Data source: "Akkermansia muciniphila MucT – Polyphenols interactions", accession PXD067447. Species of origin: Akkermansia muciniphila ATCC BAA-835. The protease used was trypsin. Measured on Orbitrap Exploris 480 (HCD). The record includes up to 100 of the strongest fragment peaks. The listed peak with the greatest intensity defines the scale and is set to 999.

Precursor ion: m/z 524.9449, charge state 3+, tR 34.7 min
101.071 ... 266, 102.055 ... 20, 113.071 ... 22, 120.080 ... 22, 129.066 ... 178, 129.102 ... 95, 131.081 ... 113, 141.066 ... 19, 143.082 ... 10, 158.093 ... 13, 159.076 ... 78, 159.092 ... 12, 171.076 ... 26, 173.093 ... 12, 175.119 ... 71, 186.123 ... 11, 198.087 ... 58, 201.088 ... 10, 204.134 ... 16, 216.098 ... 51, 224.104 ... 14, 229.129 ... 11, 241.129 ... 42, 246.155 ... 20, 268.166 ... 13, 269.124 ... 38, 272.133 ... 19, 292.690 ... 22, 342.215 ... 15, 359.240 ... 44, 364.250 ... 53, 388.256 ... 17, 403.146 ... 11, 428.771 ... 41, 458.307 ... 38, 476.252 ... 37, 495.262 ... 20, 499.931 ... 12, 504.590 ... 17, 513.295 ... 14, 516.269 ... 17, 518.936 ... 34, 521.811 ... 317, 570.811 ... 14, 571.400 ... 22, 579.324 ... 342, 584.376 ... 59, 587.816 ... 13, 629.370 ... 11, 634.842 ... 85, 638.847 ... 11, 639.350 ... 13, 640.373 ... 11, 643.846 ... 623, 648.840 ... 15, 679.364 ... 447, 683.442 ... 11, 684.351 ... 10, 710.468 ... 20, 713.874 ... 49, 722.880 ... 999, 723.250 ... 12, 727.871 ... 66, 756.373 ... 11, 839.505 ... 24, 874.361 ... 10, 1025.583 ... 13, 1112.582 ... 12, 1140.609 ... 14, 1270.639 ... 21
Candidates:
  GASAEDWERIVLAR (high, 99%)
Mods: none
Formula: C68H109N21O22
Intensity explained: 85%
Bonds covered: 11 of 13
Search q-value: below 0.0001
Observed mass: 1571.813 Da
Ion assignments:
  722.880 y12++
  643.846 y10++
  679.364 y11++
  579.324 y9++
  521.811 y8++
  101.071 a2
  129.066 b2
  131.081 int. AS-CO
  634.842 y10-H2O++
  159.076 int. AS
  175.119 y1
  198.087 b3-H2O
  364.250 y6++
  216.098 b3
  713.874 y12-H2O++
  359.240 y3
  428.771 y7++
  269.124 b4-H2O
  458.307 y4
  518.936 parent-H2O+++
  839.505 y7-NH3
  102.055 imm. E
  710.468 y6-NH3
  246.155 y2
  141.066 int. AS-H2O
  342.215 y3-NH3
  1140.609 y9-NH3
  570.811 y9-NH3++
  513.295 y8-NH3++
  1025.583 y8-NH3
  158.093 y1-NH3
  159.092 imm. W
  173.093 int. AE-CO
  229.129 y2-NH3
  403.146 int. SAED
  201.088 int. AE